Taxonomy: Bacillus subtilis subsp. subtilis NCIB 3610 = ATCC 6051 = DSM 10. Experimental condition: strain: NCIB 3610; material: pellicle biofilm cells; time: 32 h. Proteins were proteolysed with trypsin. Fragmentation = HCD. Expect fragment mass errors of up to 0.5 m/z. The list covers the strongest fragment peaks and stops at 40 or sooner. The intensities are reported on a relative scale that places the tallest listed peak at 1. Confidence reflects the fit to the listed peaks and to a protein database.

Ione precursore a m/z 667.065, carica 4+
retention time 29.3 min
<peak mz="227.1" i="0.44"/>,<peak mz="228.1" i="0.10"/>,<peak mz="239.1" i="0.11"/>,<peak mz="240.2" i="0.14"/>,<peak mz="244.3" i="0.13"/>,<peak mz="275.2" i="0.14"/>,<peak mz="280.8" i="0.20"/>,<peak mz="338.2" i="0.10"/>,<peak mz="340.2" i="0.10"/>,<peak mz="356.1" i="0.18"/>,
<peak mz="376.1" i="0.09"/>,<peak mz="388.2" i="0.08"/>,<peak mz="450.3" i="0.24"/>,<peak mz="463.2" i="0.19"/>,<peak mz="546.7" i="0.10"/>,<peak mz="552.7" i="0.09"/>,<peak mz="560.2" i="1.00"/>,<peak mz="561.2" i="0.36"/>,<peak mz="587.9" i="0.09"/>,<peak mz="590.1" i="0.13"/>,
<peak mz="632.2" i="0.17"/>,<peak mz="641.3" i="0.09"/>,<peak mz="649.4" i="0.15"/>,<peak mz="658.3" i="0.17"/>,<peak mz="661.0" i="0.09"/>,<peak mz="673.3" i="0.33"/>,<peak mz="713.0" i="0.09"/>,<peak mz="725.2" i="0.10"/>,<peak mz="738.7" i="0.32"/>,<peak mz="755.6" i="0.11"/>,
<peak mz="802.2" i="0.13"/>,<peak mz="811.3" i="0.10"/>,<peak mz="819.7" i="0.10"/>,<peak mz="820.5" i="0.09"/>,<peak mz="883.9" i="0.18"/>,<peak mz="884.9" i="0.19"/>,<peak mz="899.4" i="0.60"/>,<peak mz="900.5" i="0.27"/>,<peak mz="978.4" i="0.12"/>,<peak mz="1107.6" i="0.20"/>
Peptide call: KQFLDEHNNPDHYQPELPSSNR (99%)
Modified residues: none; Elemental formula: C115H169N35O39; Theoretical neutral mass: 2664.2317 Da; Protein: Toxin YqcG (yqcG, P45942); Protein positions: 496-517
Peak annotations:
mz,ion
376.1,y_3+
463.2,y_4+
560.2,y_5+
280.8,y_5++
673.3,y_6+
802.2,y_7+
899.4,y_8+
632.2,b_5+
738.7,b_12++
819.7,b_13++
883.9,b_14++
239.1,b_2-H2O+
661.0,b_11-H2O++
561.2,y_5+ isotope
900.5,y_8+ isotope